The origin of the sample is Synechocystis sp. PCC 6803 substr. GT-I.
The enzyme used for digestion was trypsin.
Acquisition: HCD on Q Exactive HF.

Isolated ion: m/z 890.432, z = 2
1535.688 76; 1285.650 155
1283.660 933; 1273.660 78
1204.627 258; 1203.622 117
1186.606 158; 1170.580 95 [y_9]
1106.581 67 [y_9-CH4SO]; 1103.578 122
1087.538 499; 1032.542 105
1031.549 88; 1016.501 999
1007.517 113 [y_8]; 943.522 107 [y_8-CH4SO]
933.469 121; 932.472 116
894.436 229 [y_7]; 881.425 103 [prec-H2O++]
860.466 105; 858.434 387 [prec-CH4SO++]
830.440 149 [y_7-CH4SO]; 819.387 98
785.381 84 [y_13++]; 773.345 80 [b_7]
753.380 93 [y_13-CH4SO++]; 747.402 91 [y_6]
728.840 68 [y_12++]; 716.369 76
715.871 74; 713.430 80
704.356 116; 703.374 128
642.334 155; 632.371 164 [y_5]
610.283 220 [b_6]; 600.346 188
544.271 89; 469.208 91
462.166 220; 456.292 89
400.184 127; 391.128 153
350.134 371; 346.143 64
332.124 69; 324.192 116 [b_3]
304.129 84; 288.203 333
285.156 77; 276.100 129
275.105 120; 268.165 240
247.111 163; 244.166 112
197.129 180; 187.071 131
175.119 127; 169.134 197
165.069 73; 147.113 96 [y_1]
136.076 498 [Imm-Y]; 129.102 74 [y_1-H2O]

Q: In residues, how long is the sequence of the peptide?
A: Its length is 15 residues.

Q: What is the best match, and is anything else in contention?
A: [Gln->pyro-Glu]-QVLGNDYIM[Oxidation]DSERLK [99%]

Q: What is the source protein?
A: Phycobilisome 32.1 kDa linker polypeptide, phycocyanin-associated, rod 1 (cpcC1, P73203), residues 42 to 56.

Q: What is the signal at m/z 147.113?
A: The peak at m/z 147.113 is assigned to y_1, which represents the last residue (K), charge 1+.

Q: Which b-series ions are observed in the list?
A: b3, b6 and b7.